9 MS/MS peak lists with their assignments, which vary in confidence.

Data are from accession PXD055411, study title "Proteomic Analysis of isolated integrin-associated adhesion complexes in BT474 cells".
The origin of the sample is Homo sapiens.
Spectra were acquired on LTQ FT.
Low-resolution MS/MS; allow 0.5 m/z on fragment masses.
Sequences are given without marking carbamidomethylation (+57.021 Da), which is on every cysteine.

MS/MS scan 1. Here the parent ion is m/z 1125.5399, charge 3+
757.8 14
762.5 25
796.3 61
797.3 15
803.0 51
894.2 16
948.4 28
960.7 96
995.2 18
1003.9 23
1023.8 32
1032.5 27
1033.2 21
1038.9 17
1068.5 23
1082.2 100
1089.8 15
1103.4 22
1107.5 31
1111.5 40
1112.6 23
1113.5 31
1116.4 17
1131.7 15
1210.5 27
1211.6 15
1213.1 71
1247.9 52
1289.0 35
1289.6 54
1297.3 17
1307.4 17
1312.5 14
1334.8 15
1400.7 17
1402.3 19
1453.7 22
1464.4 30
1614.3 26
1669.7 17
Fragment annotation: none
Candidate peptides: unidentified

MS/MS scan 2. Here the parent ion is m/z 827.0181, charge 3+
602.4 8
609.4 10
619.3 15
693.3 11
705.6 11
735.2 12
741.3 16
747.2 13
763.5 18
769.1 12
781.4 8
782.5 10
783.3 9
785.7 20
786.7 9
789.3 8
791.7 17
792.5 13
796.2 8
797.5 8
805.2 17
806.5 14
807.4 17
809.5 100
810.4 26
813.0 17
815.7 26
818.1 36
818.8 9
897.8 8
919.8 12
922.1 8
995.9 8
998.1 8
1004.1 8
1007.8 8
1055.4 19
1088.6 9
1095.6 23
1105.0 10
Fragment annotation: none
Candidate peptides: unknown

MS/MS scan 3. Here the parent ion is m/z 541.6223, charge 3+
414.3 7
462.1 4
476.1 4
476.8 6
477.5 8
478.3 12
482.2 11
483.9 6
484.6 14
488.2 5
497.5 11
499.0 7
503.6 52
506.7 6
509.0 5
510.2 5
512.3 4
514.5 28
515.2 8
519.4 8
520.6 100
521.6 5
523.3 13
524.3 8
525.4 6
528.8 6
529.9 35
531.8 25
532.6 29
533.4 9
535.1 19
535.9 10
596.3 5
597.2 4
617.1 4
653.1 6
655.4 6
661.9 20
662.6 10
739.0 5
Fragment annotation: none
Candidate peptides: no peptide assigned

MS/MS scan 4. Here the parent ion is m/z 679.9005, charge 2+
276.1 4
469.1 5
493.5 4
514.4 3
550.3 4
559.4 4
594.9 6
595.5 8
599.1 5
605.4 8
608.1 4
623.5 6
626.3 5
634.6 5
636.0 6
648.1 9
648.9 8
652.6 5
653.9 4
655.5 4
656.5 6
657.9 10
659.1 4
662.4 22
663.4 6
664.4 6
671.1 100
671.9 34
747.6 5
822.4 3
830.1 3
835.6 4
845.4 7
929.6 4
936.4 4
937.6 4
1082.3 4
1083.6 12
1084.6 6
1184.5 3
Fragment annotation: none
Candidate peptides: unassigned

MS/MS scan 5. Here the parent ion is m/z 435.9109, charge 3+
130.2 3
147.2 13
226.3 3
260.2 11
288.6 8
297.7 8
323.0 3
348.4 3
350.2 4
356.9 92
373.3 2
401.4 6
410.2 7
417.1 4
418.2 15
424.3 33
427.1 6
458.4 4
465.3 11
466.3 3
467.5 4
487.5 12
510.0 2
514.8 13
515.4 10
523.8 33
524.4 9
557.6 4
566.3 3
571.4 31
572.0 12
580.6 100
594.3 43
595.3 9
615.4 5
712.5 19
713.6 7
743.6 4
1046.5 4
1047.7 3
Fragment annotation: y1 +K = 147.2; y2 +L = 260.2; y3 +P(+15.99) = 373.3; y6 +K(+15.99)LL = 743.6; b8^2 = 467.5; b9 +P(+15.99) = 1046.5; b9^2 = 523.8; b10^2 +L = 580.6; b5-H3PO4 = 465.3; b8-H3PO4^2 = 418.2; b8-H2O^2 = 458.4; b9-H2O^2 = 514.8; b10-H2O^2 = 571.4; b5-H3PO4 M+1 = 466.3; b9 M+1 = 1047.7
Candidate peptides:
* INPGT(+79.97)K(+15.99)LLP(+15.99)LK [0.35]

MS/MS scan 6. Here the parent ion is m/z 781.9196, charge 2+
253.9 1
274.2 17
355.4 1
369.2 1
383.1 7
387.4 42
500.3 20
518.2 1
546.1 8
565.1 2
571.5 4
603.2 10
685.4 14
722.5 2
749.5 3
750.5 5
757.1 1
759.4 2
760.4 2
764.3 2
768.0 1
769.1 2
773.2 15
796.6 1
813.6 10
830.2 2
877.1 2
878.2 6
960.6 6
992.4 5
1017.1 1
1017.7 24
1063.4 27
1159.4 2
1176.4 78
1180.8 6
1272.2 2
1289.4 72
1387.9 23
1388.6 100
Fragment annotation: none
Candidate peptides: unassigned

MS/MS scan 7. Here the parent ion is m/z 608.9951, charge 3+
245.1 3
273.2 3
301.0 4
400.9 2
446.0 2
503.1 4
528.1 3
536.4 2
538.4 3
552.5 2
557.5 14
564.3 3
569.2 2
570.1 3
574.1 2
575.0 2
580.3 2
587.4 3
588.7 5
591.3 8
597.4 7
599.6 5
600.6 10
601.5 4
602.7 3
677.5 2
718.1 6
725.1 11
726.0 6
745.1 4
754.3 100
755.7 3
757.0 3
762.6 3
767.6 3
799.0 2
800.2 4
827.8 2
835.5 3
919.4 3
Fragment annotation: none
Candidate peptides: no peptide assigned

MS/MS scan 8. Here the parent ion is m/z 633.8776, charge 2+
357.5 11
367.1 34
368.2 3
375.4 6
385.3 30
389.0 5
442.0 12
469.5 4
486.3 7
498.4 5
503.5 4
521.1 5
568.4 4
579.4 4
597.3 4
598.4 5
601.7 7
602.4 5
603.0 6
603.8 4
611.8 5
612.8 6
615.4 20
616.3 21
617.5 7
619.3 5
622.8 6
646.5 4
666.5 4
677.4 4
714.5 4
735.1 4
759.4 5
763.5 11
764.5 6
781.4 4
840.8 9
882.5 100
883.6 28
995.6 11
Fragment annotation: y4 = 486.3; y6 +LD = 714.5; y8 +PA = 882.5; y8^2 = 442.0; y9 +I = 995.6; y9^2 = 498.4; b3 +(-17.03)-CKI = 385.3; b7 = 781.4; b3-H2O = 367.1; y8 M+1 = 883.6
Candidate peptides:
* (-17.03)-CKIPALDLLIK [0.99]
Formula: C59H103N13O15S
Matched intensity: 55%

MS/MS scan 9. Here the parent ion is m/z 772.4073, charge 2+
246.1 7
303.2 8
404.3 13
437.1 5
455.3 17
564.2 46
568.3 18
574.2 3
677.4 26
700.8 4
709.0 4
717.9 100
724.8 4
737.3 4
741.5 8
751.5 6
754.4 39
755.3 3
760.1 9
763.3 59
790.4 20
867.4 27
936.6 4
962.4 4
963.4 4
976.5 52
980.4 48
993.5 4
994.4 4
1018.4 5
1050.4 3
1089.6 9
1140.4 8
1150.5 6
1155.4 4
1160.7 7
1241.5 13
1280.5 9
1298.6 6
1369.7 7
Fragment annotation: none
Candidate peptides: none found